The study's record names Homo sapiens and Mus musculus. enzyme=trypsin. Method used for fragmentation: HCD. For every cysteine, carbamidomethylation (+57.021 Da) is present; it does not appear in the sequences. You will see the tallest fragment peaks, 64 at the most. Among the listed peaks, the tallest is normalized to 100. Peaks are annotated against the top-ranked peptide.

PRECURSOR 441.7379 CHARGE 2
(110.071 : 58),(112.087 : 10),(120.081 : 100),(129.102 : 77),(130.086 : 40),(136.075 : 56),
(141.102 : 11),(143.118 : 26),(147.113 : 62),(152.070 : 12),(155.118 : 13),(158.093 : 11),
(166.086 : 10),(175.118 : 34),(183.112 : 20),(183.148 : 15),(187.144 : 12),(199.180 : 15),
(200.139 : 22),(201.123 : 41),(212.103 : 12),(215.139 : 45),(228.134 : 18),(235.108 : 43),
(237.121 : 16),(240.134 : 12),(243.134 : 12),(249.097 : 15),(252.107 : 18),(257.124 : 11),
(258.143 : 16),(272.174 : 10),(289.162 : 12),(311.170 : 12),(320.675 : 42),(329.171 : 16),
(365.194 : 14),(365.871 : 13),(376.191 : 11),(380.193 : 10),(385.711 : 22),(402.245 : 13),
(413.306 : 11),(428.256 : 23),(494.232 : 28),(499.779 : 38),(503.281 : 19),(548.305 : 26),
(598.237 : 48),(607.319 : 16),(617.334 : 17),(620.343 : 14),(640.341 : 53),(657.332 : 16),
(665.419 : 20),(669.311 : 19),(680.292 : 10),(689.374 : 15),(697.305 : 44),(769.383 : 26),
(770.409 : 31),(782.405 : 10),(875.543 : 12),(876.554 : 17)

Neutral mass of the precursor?
Computed: 881.461 Da. Method: (m/z − 1.00728) × 2.

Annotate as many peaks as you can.
110.071  imm. H
129.102  y1-H2O
130.086  y1-NH3
147.113  y1
215.139  a2
243.134  b2
258.143  y2-H2O
320.675  y5^2
365.194  int(HNL)
376.191  y6-H2O^2
380.193  b3
494.232  b4
503.281  y4
607.319  b5
640.341  y5
769.383  y6

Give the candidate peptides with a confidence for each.
  LEHNLEK (0.99)

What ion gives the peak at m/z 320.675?
It is y5^2 at m/z 320.675: the last 5 residues (HNLEK), charge 2+.